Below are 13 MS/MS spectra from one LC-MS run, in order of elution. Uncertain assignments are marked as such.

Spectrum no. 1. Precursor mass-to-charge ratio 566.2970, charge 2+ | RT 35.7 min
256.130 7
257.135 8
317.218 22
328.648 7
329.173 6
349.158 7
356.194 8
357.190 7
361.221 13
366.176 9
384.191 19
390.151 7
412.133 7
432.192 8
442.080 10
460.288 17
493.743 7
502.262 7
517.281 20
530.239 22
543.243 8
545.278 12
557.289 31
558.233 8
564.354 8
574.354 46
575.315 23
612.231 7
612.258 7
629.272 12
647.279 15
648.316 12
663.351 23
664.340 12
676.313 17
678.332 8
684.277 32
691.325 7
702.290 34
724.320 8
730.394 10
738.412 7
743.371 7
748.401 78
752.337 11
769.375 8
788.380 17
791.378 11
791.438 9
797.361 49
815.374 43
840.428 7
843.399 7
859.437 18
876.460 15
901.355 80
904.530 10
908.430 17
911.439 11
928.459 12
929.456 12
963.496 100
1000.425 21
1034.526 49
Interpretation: PASQC[Propionamide]GSLIGK
Confidence in the match: confident
Alternatives: none
Intensity explained: 56%
Bond coverage: 8 of 10
Ion assignments:
963.496,y9
748.401,y7
1034.526,y10
797.361,b8-H2O
574.354,y6
815.374,b8
702.290,b7
684.277,b7-H2O
557.289,precursor-H2O++
530.239,a5
317.218,y3
384.191,b4
859.437,y8-NH3
876.460,y8
929.456,b9 isotope
928.459,b9
911.439,b9-NH3
730.394,y7-H2O
366.176,b4-H2O
356.194,a4
558.233,b5
432.192,internal C[Propionamide]GSL
256.130,b3

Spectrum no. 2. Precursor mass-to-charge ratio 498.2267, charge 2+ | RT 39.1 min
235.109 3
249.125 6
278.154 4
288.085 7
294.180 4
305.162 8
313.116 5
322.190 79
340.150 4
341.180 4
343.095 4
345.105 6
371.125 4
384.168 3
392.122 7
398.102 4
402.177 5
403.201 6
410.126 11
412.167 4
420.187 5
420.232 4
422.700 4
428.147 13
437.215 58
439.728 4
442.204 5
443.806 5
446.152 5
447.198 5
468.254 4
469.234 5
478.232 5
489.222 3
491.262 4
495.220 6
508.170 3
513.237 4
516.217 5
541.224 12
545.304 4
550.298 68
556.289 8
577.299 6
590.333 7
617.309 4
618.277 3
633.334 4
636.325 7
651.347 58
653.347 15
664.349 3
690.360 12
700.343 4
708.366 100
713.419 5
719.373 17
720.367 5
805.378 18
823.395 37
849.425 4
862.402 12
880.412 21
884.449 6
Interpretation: N[Deamidated]GDGTIDFR
Confidence in the match: confident
Alternatives: none
Intensity explained: 70%
Bond coverage: 7 of 8
Ion assignments:
708.366,y6
322.190,y2
550.298,y4
437.215,y3
651.347,y5
823.395,y7
880.412,y8
805.378,y7-H2O
428.147,b5-H2O
690.360,y6-H2O
862.402,y8-H2O
541.224,b6-H2O
305.162,y2-NH3
288.085,b3
403.201,y7-H2O++
345.105,b4
420.187,y3-NH3
446.152,b5
633.334,y5-H2O
489.222,precursor-H2O++

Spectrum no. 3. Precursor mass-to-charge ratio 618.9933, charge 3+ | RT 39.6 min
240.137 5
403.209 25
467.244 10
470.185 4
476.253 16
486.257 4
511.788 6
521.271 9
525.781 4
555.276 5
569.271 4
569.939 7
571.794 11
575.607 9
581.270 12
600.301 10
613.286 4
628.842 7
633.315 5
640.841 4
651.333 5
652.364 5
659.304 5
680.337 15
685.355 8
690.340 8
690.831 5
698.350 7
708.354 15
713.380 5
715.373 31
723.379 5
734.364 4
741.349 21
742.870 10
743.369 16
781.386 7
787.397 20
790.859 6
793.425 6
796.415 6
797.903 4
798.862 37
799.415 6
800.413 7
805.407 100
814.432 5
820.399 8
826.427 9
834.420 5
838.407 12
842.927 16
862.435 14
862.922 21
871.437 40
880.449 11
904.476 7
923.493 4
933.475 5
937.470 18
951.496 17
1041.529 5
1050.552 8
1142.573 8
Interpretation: unidentified

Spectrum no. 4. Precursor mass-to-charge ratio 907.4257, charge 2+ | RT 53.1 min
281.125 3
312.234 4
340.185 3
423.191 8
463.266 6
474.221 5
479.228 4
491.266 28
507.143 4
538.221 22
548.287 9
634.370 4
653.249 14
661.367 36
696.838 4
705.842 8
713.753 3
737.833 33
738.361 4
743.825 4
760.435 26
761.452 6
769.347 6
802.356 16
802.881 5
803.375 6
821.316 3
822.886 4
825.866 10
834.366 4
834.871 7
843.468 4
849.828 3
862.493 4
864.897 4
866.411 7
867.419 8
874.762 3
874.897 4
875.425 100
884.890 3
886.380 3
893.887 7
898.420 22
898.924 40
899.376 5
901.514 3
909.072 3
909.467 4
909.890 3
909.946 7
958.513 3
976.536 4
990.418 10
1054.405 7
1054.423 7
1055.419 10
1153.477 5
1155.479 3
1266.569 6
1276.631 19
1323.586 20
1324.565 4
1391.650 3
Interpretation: PIEHGIITNWDDM[Oxidation]EK
Confidence in the match: confident
Alternatives: none
Intensity explained: 56%
Bond coverage: 7 of 14
Ion assignments:
875.425,precursor-CH4SO++
898.924,precursor-NH3++
737.833,y12++
760.435,b7
898.420,precursor-H2O++
538.221,y4
1276.631,b11
802.356,y13++
653.249,y5
825.866,b14-NH3++
990.418,y8-CH4SO
423.191,y3
834.871,b14++ isotope
1054.423,y8
474.221,y4-CH4SO
843.468,b8-H2O
834.366,b14++
1391.650,b12
958.513,b9-NH3
340.185,b3
821.316,y6-H2O

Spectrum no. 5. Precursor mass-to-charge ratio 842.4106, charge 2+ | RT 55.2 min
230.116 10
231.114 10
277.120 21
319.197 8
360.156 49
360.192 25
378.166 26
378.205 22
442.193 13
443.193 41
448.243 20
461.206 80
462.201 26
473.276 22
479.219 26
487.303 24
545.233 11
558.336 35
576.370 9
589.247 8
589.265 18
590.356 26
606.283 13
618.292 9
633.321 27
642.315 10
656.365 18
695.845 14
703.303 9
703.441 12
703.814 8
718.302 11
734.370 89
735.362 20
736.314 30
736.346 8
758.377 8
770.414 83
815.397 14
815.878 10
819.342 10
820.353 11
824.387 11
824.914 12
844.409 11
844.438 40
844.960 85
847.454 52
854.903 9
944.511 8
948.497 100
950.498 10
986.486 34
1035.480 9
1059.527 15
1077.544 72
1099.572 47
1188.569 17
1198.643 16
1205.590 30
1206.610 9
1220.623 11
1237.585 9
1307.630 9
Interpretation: [Formyl]-TFTTQETITNAETAK
Confidence in the match: fairly confident
Alternatives: none
Intensity explained: 46%
Bond coverage: 10 of 14
Ion assignments:
948.497,y9
734.370,y7
461.206,b4-H2O
1077.544,y10
847.454,y8
360.156,b3-H2O
1205.590,y11
736.314,b6
633.321,y6
479.219,b4
378.166,b3
277.120,b2
448.243,y4
589.265,b5-H2O
1188.569,y11-NH3
1059.527,y10-H2O
695.845,y13-NH3++
718.302,b6-H2O
230.116,internal TQ
819.342,b7-H2O
319.197,y3

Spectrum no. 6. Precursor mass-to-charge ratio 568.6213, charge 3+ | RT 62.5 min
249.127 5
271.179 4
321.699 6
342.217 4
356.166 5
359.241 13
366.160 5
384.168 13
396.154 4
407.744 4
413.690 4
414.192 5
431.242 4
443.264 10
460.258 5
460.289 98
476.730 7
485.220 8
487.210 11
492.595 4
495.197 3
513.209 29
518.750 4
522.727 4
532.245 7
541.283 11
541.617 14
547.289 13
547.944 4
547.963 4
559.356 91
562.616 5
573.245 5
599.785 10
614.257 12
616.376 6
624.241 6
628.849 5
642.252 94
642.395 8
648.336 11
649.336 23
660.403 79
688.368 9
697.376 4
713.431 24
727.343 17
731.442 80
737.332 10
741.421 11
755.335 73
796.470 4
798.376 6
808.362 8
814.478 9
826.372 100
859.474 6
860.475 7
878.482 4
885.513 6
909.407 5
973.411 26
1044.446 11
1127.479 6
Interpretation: YTPEEIAM[Oxidation]ATVTALR with a sodium ion in place of a proton (+21.982 Da) (unlocalised)
Confidence in the match: fairly confident
Alternatives: none
Ion assignments:
826.372,b7
460.289,y4
559.356,y5
731.442,y7
660.403,y6
755.335,b6
973.411,b8
713.431,y7-H2O
359.241,y3
1044.446,b9
443.264,y4-NH3
814.478,y8-CH4SO
642.395,y6-H2O
808.362,b7-H2O
860.475,y8-H2O
885.513,y9-CH4SO
1127.479,b10-H2O
321.699,y6-H2O++
562.616,precursor-H2O+++
271.179,y2-NH3
342.217,y3-NH3
878.482,y8

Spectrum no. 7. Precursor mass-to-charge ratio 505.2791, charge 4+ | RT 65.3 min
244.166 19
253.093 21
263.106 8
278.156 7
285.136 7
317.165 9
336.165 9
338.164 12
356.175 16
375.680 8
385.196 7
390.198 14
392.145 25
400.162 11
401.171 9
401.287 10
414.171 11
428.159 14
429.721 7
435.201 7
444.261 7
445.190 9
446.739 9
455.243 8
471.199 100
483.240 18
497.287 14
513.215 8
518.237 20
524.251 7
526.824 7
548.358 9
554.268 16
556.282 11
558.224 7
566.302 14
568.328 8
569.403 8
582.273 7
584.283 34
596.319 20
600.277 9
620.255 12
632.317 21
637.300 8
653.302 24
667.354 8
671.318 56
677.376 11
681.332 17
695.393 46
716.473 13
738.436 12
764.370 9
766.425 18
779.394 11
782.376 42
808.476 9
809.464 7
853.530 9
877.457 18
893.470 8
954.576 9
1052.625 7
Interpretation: AFHDISPQAPTHFLVIPK
Confidence in the match: confident
Alternatives: none
Intensity explained: 47%
Bond coverage: 9 of 17
Ion assignments:
471.199,b4
671.318,b6
695.393,internal PTHFLV
584.283,b5
653.302,b6-H2O
632.317,internal PQAPTH
596.319,internal PTHFL
244.166,y2
483.240,internal PTHF
356.175,b3
497.287,internal HFLV
716.473,y6
338.164,b3-H2O
400.162,internal FHD
336.165,b6++
954.576,y8
853.530,y7
569.403,y5
375.680,b7-H2O++
524.251,b10-NH3++

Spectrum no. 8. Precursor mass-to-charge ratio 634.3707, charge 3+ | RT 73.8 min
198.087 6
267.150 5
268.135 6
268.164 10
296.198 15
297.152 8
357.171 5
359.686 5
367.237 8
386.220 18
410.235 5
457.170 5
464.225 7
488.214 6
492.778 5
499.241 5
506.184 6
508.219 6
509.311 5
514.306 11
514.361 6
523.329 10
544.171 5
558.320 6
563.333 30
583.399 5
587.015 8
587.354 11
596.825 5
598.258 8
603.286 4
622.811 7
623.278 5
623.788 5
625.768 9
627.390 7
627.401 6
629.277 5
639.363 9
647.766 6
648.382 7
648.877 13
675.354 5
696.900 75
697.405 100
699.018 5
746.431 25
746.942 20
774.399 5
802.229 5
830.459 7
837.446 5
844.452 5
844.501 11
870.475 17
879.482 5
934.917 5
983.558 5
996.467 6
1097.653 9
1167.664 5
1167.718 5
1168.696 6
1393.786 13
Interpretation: AAAPVVPQALIDQLKPGGR
Confidence in the match: confident
Alternatives: none
Intensity explained: 55%
Bond coverage: 10 of 18
Ion assignments:
697.405,y13++ isotope
696.900,y13++
563.333,y16+++
746.431,y14++
386.220,y4
870.475,y8
296.198,internal PVV
514.306,y5
844.501,y16++
268.164,internal APV
639.363,y12-H2O++
297.152,internal PQA
627.390,y6
648.382,y12++
983.558,y9
509.311,b6
1167.664,y11
410.235,b5

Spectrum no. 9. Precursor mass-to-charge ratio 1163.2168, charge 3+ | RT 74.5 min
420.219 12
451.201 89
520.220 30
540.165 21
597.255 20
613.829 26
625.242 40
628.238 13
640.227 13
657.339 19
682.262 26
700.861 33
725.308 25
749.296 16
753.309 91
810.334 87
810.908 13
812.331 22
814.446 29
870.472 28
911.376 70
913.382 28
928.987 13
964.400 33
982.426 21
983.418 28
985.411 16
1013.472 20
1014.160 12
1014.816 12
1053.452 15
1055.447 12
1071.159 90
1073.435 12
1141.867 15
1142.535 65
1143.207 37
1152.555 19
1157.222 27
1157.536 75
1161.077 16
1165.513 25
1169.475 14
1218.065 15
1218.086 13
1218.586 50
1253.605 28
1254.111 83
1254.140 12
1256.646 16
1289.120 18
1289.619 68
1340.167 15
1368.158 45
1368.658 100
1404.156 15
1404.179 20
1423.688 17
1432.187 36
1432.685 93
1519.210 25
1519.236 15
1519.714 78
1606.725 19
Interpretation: IYC[Propionamide]C[Propionamide]GAGTAADTDM[Oxidation]TTQLISSNLELHSLSTGR
Confidence in the match: fairly confident
Alternatives: none
Intensity explained: 61%
Bond coverage: 14 of 31
Ion assignments:
1368.658,y26++ isotope
1432.685,y28++ isotope
753.309,b6
1071.159,y30+++
451.201,b3
810.334,b7
1519.714,y29++ isotope
1157.536,precursor-NH3+++
911.376,b8
1368.158,y26++
625.242,b4
1432.187,y28++
700.861,y13++
964.400,b9-H2O
870.472,y8
1253.605,y23++
1157.222,precursor-H2O+++
682.262,b5
613.829,y11++
725.308,a6
1519.210,y29++
982.426,b9
597.255,a4
657.339,y12++
1289.120,y24++
1423.688,y28-NH3++
1141.867,precursor-CH4SO+++
1053.452,b10
1218.086,y22++
420.219,y4

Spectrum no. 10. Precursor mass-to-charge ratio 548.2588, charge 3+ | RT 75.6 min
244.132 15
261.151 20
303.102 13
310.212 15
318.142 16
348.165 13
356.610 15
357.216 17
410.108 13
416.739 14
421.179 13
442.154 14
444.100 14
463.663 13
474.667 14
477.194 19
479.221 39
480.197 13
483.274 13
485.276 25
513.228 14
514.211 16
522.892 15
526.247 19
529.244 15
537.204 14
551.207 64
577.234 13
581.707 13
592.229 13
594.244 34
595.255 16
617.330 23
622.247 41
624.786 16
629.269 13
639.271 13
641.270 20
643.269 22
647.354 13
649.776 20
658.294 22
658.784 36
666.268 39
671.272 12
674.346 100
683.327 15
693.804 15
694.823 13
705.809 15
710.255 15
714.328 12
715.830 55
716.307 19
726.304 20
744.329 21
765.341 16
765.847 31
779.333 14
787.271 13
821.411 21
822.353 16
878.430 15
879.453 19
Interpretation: LTIVDAVGFGDQINK, carrying an iron(III) ion in place of three protons (+52.911 Da) at an undetermined site
Confidence in the match: tentative
Alternatives: none
Ion assignments:
674.346,y6
666.268,b6
485.276,y4-NH3
617.330,y5
821.411,y7
261.151,y2
649.776,y12-NH3++
357.216,y3-NH3
822.353,b8
765.341,b7
878.430,y8
244.132,y2-NH3
705.809,y13-H2O++
310.212,b3-H2O

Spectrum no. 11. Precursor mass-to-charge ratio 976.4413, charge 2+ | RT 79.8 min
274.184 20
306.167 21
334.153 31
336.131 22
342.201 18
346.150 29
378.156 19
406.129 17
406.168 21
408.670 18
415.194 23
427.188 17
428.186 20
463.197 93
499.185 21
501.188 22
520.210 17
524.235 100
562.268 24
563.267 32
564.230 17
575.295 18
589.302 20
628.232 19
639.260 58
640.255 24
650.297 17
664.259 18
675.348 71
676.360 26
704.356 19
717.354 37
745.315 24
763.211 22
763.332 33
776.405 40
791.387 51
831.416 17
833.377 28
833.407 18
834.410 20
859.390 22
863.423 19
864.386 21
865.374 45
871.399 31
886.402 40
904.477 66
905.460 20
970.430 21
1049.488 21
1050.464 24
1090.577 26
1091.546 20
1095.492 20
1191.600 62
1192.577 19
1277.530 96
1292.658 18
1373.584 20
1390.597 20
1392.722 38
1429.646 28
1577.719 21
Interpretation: FWEVISDEHGIDPTGSY
Confidence in the match: fairly confident
Alternatives: none
Intensity explained: 32%
Bond coverage: 7 of 16
Ion assignments:
524.235,y5
1277.530,y12
463.197,b3
675.348,b5
639.260,y6
334.153,b2
833.377,b15-H2O++
562.268,b4
415.194,internal WEV
859.390,b7-H2O
1390.597,y13
342.201,internal EVI
427.188,y4

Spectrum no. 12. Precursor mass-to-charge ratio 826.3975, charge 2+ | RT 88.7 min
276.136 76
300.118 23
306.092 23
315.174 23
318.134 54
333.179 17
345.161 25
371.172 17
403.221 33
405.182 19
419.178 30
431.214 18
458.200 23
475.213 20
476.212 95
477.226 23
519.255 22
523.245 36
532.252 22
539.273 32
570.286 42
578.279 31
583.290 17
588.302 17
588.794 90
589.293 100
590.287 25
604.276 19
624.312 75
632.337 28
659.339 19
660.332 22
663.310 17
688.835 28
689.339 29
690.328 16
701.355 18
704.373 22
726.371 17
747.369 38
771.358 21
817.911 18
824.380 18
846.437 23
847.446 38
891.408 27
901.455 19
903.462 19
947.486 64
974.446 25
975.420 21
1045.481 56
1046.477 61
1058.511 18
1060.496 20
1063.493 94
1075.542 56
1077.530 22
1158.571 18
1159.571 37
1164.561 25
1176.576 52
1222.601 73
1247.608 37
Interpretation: AVC[Propionamide]MLSNTTAIAEAW
Confidence in the match: confident
Alternatives: none
Intensity explained: 38%
Bond coverage: 8 of 14
Ion assignments:
589.293,b5
476.212,y4
1063.493,b10
276.136,y2
1046.477,b10-NH3
1045.481,b10-H2O
1176.576,b11
1159.571,b11-NH3
1247.608,b12
419.178,internal C[Propionamide]ML
891.408,b8
345.161,b3
974.446,b9-H2O
458.200,y4-H2O
660.332,y6
975.420,b9-NH3
405.182,y3
1158.571,b11-H2O

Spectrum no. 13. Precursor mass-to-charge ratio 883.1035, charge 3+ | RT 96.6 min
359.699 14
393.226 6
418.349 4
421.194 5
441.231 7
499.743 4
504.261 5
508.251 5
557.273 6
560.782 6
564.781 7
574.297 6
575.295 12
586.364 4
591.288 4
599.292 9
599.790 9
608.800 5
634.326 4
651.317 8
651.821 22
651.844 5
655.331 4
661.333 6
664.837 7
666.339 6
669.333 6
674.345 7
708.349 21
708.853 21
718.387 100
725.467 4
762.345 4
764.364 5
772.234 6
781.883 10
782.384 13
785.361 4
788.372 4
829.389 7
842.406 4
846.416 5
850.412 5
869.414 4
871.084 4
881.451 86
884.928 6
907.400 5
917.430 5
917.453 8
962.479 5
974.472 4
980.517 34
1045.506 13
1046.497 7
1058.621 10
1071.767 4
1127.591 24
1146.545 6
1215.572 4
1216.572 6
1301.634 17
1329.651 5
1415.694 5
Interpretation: FAGNLASGGAAGATSLC[Propionamide]FVYPLDFAR
Confidence in the match: confident
Alternatives: none
Intensity explained: 57%
Bond coverage: 14 of 25
Ion assignments:
718.387,y6
881.451,y7
980.517,y8
1127.591,y9
1301.634,y10
359.699,y6++
1045.506,b13
917.453,b11
651.317,y10++
441.231,y7++
829.389,b10-NH3
1216.572,b15-NH3
1146.545,b14
557.273,b6-NH3
574.297,b6
661.333,b7
393.226,y3
508.251,y4
421.194,internal C[Propionamide]FV
1329.651,b16-NH3
846.416,b10
1215.572,b15-H2O
974.472,b12

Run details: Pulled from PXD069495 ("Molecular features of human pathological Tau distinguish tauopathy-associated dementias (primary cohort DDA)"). Material from Homo sapiens was analysed. The sample: material: cerebral cortex; clinical group: chronic traumatic encephalopathy; extract: sarkosyl-insoluble fraction. The proteins were cleaved with trypsin. Instrument used: timsTOF Pro.